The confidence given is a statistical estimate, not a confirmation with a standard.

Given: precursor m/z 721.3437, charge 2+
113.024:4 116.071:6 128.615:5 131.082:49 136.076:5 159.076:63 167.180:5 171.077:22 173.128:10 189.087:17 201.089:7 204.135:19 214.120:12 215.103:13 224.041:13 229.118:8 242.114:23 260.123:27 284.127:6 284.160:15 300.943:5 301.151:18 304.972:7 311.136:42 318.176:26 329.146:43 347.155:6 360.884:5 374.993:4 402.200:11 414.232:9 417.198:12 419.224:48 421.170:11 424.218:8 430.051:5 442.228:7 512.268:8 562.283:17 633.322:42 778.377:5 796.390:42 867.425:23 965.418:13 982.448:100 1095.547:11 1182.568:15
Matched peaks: 131.082 -> a_2 | 136.076 -> Y immonium | 159.076 -> b_2 | 171.077 -> int. TS-H2O | 189.087 -> int. TS | 204.135 -> y_2 | 215.103 -> int. AE(+14.02) | 229.118 -> int. ID | 242.114 -> b_3-H2O | 260.123 -> b_3 | 301.151 -> y_3-NH3 | 318.176 -> y_3 | 329.146 -> b_4-H2O | 347.155 -> b_4 | 402.200 -> y_4-NH3 | 417.198 -> int. TSID | 419.224 -> y_4 | 421.170 -> int. DAYA | 442.228 -> b_5-H2O | 562.283 -> y_5 | 633.322 -> y_6 | 778.377 -> y_7-H2O | 796.390 -> y_7 | 867.425 -> y_8 | 965.418 -> y_9-NH3 | 982.448 -> y_9 | 1095.547 -> y_10 | 1182.568 -> y_11
Call: SATSIDAYAE(+14.02)TNGK
Estimated confidence: 90%
Alternatives: none close
Calculated mass: 1440.6733 Da | Precursor error: -0.3 ppm | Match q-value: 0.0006 | From protein: Cell wall-binding protein YqgA (yqgA, P54484) | Protein positions: 56-69 | Taxon: Bacillus subtilis

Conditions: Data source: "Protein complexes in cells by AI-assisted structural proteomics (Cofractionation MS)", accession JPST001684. The analysed material came from Bacillus subtilis subsp. subtilis str. 168. Recorded for this sample: strain: 168. Proteolysis was carried out with trypsin. Data acquired on Q Exactive.